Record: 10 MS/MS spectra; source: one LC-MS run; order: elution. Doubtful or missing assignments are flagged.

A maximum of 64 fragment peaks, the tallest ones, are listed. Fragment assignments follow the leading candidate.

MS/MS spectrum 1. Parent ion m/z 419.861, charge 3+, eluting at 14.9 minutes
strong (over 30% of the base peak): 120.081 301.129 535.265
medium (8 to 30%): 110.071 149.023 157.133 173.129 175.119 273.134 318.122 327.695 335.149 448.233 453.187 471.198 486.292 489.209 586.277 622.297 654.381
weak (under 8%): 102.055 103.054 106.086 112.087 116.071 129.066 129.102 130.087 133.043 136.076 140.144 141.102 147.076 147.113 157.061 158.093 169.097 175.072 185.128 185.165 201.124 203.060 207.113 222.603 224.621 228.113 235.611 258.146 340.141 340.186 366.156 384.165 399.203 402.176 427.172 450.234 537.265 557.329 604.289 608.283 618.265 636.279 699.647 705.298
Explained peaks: {"immonium H": 110.071, "immonium R-NH3": 112.087, "immonium F": 120.081, "immonium C(cam)": 133.043, "immonium Y": 136.076, "int SS-CO": 147.076, "int SS-H2O": 157.061, "y(1)-NH3": 158.093, "int SI-CO": 173.129, "int SS": 175.072, "y(1)": 175.119, "int SI": 201.124, "y(3)^2": 224.621, "a(2)": 273.134, "b(2)": 301.129, "y(2)-NH3": 318.122, "y(2)": 335.149, "b(3)-H2O": 384.165, "b(3)": 402.176, "y(3)": 448.233, "b(4)-H2O": 471.198, "b(4)": 489.209, "y(4)": 535.265, "y(5)-H2O": 604.289, "a(5)": 608.283, "b(5)-H2O": 618.265, "y(5)": 622.297, "b(5)": 636.279, "b(6)-H2O": 705.298}
Proposed peptide: HYTSFSSIC(cam)R
Reliability: near certain
Also possible: none in contention
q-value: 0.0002; Order not fixed by the main ion series: H1-Y2

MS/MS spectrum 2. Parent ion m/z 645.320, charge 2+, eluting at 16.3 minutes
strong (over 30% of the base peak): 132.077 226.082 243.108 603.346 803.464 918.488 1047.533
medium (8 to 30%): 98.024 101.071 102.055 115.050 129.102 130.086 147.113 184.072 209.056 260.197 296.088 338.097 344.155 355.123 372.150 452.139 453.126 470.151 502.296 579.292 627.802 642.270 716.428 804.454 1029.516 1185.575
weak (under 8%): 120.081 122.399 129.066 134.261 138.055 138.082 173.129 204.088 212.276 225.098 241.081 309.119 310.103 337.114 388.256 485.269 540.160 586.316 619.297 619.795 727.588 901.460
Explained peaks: {"immonium Q": 101.071, "immonium E": 102.055, "y(1)-H2O": 129.102, "y(1)-NH3": 130.086, "y(1)": 147.113, "b(2)-H2O": 225.098, "b(2)-NH3": 226.082, "b(2)": 243.108, "y(2)": 260.197, "a(3)": 344.155, "b(3)-NH3": 355.123, "b(3)": 372.150, "y(3)": 388.256, "b(4)-NH3": 470.151, "y(4)-NH3": 485.269, "y(4)": 502.296, "y(10)-H2O^2": 579.292, "y(5)-NH3": 586.316, "y(5)": 603.346, "y(6)": 716.428, "y(7)": 803.464, "y(8)-NH3": 901.460, "y(8)": 918.488, "y(9)-H2O": 1029.516, "y(9)": 1047.533}
Proposed peptide: NQEDSITNQLK
Reliability: near certain
Also possible: none in contention
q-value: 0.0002; Order not fixed by the main ion series: N1-Q2

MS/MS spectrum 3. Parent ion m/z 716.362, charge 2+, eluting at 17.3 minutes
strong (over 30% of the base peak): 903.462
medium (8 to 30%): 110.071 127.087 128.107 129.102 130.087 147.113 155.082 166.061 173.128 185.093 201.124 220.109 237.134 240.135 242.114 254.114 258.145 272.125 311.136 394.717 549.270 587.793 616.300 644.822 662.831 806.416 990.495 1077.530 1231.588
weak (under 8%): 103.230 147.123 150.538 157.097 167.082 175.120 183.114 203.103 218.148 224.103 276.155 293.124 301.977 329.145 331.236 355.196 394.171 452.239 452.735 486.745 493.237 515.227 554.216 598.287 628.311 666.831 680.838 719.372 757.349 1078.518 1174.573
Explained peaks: {"int GP-CO": 127.087, "y(1)-H2O": 129.102, "y(1)-NH3": 130.087, "y(1)": 147.113, "int GP": 155.082, "int PS-CO": 157.097, "int PS-H2O": 167.082, "a(2)": 173.128, "b(2)-H2O": 183.114, "int PS": 185.093, "b(2)": 201.124, "int GPS-H2O": 224.103, "b(3)-H2O": 240.135, "int GPS": 242.114, "int PSS-H2O": 254.114, "b(3)": 258.145, "int PSS": 272.125, "y(2)": 276.155, "int GPSS": 329.145, "b(4)": 355.196, "y(8)^2": 452.239, "y(9)-H2O^2": 486.745, "int PSGIC(cam)": 515.227, "y(4)": 549.270, "y(11)^2": 587.793, "y(12)^2": 616.300, "int PSGIC(cam)I": 628.311, "y(13)^2": 666.831, "y(6)": 719.372, "y(7)": 806.416, "y(8)": 903.462, "y(9)": 990.495, "y(10)": 1077.530, "y(11)": 1174.573, "y(12)": 1231.588}
Proposed peptide: VTGPSSPSGIC(cam)IEK
Reliability: near certain
Also possible: none in contention
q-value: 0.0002; Order not fixed by the main ion series: G9-I10, C11-I12

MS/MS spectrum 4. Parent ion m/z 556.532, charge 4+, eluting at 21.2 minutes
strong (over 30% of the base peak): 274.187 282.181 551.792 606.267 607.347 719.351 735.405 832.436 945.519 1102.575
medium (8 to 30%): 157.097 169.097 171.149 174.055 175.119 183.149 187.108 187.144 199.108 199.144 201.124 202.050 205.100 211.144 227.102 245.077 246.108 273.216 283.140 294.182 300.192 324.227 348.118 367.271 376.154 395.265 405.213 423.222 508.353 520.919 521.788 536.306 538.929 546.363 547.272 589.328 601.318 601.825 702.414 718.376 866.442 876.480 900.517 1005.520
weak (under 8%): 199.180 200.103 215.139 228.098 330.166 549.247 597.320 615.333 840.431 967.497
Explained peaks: {"a(2)": 171.149, "b(2)": 199.144, "b(3)-H2O": 282.181, "b(3)": 300.192, "int TID": 330.166, "b(4)-H2O": 395.265, "y(5)": 546.363, "y(10)^2": 551.792, "b(6)-H2O": 597.320, "b(6)": 615.333, "y(8)": 876.480, "y(9)": 1005.520, "y(10)": 1102.575}
Proposed peptide: VVTIDSYEDVPENSEASLKK
Reliability: very likely
Also possible: none in contention
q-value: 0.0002; Order not fixed by the main ion series: I4-S6, Y7-V10, N13-E15, A16-K20
Another precursor seems to contribute: APLLIGC(cam)DVR (2+, m/z 557.31): b(2) 169.097, y(1) 175.119, y(2) 274.187, b(5) 508.353, y(4) 549.247, y(5) 606.267, y(6) 719.351, y(7) 832.436, b(8) 840.431, y(8) 945.519

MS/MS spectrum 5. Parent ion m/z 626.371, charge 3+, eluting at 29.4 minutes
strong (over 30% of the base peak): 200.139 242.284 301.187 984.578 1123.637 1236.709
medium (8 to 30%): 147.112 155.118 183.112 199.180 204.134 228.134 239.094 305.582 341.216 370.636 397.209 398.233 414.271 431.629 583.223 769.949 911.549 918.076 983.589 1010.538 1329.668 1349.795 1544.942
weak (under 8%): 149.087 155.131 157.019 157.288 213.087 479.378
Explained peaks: {"y(1)": 147.112, "a(2)": 200.139, "y(2)": 204.134, "b(2)": 228.134, "y(3)": 301.187, "b(3)": 341.216, "y(4)": 414.271}
Proposed peptide: NILIAVGGRPFIPDIPGK
Reliability: very likely
Also possible: none in contention
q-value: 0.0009; Order not fixed by the main ion series: N1-I2, I4-D14

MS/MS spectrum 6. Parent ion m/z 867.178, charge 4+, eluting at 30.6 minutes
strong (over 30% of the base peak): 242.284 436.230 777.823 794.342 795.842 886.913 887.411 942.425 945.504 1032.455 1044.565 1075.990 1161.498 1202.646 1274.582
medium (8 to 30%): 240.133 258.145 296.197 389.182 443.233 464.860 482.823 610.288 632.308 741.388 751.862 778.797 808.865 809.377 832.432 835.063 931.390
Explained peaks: {"int VTG-H2O": 240.133, "int VTG": 258.145, "b(3)-H2O": 296.197, "y(3)": 436.230, "y(6)": 794.342, "y(13)^2": 808.865, "y(15)^2": 886.913, "y(15)^2 13C": 887.411, "y(7)": 931.390, "y(16)-NH3^2": 942.425, "b(9)": 945.504, "y(8)": 1032.455, "b(10)": 1044.565, "y(18)^2": 1075.990, "y(9)": 1161.498, "b(12)": 1202.646, "y(10)": 1274.582}
Proposed peptide: VTISKPDGFVTGISYQGVDNLLETHNEDFNR
Reliability: very likely
Also possible: none in contention
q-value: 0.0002; Order not fixed by the main ion series: V1-F9, T11-G12, S14-Q16, G17-V18, D19-L21, N26-D28, F29-R31

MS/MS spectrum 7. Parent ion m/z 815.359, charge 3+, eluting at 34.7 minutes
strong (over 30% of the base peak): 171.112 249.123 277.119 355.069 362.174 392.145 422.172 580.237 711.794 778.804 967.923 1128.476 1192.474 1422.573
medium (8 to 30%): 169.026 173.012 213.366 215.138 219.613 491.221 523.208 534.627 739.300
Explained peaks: {"b(2)": 171.112, "int TM(ox)I": 362.174, "int FED": 392.145, "y(3)": 422.172, "y(4)": 523.208, "y(5)": 580.237, "y(13)^2": 711.794, "y(20)-H2O^2": 1128.476, "y(11)": 1192.474, "y(13)": 1422.573}
Proposed peptide: GIFEDVTM(ox)IMVGDHGM(ox)VGTC(cam)DK
Reliability: very likely
Also possible: none in contention
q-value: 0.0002; Order not fixed by the main ion series: G1-I2, F3-I9, M10-V11, G12-V17, C20-K22

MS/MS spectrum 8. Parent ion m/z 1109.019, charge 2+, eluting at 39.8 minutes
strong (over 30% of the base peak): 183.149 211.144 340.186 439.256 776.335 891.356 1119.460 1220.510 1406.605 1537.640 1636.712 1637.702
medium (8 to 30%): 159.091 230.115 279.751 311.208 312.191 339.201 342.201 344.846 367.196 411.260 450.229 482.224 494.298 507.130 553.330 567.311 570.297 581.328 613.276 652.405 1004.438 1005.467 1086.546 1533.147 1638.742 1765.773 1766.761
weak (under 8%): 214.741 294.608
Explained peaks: {"immonium W": 159.091, "int IP-CO": 183.149, "int IP": 211.144, "a(4)": 311.208, "b(4)": 339.201, "int PLE": 340.186, "int LEV": 342.201, "y(3)": 367.196, "int PLEV": 439.256, "y(4)": 482.224, "int PLEVM": 570.297, "b(6)": 581.328, "y(5)": 613.276, "y(6)": 776.335, "y(7)": 891.356, "y(8)": 1004.438, "y(9)": 1119.460, "y(10)": 1220.510, "y(11)": 1406.605, "y(12)": 1537.640, "y(13)": 1636.712, "y(13) 13C": 1637.702, "y(14)": 1765.773, "y(14) 13C": 1766.761}
Proposed peptide: AGIPLEVMWTDIDYMDGYK
Reliability: near certain
Also possible: none in contention
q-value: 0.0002; Order not fixed by the main ion series: A1-P4, G17-K19

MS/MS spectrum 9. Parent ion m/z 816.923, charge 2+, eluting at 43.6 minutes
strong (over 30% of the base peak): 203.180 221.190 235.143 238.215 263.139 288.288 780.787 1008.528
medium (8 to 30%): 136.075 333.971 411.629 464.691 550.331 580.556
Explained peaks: {"immonium Y": 136.075, "a(2)": 235.143, "b(2)": 263.139, "y(4)": 550.331}
Proposed peptide: YVAAYSIAM(ox)PYIVR
Reliability: toss-up
Also possible: none in contention

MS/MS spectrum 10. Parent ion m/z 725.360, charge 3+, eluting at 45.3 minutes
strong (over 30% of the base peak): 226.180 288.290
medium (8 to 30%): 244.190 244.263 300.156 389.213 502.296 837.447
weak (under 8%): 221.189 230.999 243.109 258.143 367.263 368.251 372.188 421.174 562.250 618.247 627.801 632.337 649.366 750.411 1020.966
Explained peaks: {"y(2)-NH3": 258.143, "b(3)": 300.156, "y(3)-NH3": 372.188, "y(3)": 389.213, "int DFSA": 421.174, "y(4)": 502.296, "y(5)-NH3": 632.337, "y(5)": 649.366, "y(6)": 750.411, "y(7)": 837.447}
Proposed peptide: ADIIDFSAEEFVSTFLNQK
Reliability: very likely
Also possible: none in contention
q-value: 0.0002; Source protein: (thale cress) hypothetical protein (At4g07820, A0A654FMC7); Order not fixed by the main ion series: A1-I3, I4-V12, N17-K19

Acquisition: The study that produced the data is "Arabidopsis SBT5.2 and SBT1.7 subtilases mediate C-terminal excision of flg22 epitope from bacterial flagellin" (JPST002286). Apoplastic fluid or o-chlorophenol-extracted culture medium proteins (or gel pieces) reduced with TCEP, alkylated, Lys-C/trypsin digested, C18 desalted; flagellin digests extracted without trypsin. Nano-LC C18, Q Exactive DDA, HCD top10. The digesting enzyme was trypsin. Spectra were recorded on Q Exactive using HCD fragmentation.